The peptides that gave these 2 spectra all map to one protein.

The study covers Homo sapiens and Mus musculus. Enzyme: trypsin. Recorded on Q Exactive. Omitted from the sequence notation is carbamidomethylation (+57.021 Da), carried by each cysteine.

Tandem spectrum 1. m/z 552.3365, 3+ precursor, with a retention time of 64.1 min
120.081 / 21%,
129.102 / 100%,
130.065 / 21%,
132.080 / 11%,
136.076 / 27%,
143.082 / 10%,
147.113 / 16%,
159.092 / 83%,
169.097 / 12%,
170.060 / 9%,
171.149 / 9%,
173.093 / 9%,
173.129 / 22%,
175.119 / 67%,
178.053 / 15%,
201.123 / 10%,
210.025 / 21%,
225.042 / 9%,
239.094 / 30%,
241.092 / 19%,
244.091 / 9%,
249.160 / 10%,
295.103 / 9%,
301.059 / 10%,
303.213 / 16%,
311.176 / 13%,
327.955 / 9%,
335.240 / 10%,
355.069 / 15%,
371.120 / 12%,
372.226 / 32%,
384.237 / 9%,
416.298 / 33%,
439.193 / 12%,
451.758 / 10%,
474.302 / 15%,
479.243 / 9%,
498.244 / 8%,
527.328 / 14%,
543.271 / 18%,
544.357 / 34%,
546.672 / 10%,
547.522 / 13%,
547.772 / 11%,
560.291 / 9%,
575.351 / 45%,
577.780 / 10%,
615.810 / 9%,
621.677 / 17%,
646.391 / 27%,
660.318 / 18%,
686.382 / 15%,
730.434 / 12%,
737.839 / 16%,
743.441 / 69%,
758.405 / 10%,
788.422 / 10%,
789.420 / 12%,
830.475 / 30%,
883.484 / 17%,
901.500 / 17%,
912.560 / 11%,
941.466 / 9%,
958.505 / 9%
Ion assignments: 175.119 [y1 +R]; 474.302 [y4 +TVV]; 575.351 [y5 +T]; 646.391 [y6 +A]; 743.441 [y7 +P]; 372.226 [y7^2]; 830.475 [y8 +S]; 201.123 [b2 +LS]; 912.560 [b8]; 173.129 [a2]
Possible identities:
#1 LSRKVLQSPATTVVR, very high, 99%
Further peaks fit a co-eluting peptide: LRNKSNEDQSMGNWQIKR, charge 4, m/z 551.78; its peaks: 303.213 [y2]; 384.237 [b3]; 416.298 [y3]; 544.357 [y4]; 730.434 [y5]; 901.500 [y7]

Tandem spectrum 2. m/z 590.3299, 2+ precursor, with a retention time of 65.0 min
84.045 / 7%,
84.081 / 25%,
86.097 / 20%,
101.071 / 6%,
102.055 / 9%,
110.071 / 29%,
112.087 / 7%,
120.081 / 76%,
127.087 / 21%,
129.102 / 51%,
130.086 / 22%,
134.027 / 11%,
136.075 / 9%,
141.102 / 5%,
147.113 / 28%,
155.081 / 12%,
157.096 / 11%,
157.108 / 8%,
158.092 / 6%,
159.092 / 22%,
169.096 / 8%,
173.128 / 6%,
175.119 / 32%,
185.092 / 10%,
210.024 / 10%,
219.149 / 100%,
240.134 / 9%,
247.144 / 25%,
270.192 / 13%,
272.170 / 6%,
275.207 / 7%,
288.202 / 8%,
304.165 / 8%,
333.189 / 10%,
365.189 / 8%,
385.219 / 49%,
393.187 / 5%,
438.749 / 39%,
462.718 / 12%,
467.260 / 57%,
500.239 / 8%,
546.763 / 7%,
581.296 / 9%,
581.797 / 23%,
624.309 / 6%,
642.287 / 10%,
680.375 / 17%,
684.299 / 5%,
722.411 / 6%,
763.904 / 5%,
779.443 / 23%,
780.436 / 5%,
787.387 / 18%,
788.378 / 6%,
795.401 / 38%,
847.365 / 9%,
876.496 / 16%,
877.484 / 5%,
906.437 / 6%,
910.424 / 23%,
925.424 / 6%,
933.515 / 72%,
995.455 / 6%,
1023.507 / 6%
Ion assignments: 147.113 [y1 +K]; 275.207 [y2 +K]; 722.411 [y6]; 779.443 [y7 +G]; 876.496 [y8 +P]; 438.749 [y8^2]; 933.515 [y9 +G]; 467.260 [y9^2]; 247.144 [b2 +FV]; 304.165 [b3 +G]; 129.102 [y1-H2O]; 130.086 [y1-NH3]; 219.149 [a2]; 127.087 [internal GP-CO]; 155.081 [internal GP]; 157.096 [internal VG]; 84.081 [immonium K-NH3]; 86.097 [immonium L/I]; 120.081 [immonium F]; 136.075 [immonium Y]
Possible identities:
#1 FVGPGGYNLKK, very high, 99%

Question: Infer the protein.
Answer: Polyribonucleotide nucleotidyltransferase 1, mitochondrial (PNPT1, Q8TCS8, Homo sapiens).

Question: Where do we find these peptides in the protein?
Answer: FVGPGGYNLKK (620-630), LSRKVLQSPATTVVR (747-761).

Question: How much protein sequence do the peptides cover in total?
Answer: 3% of the protein: 26 of 783 residues.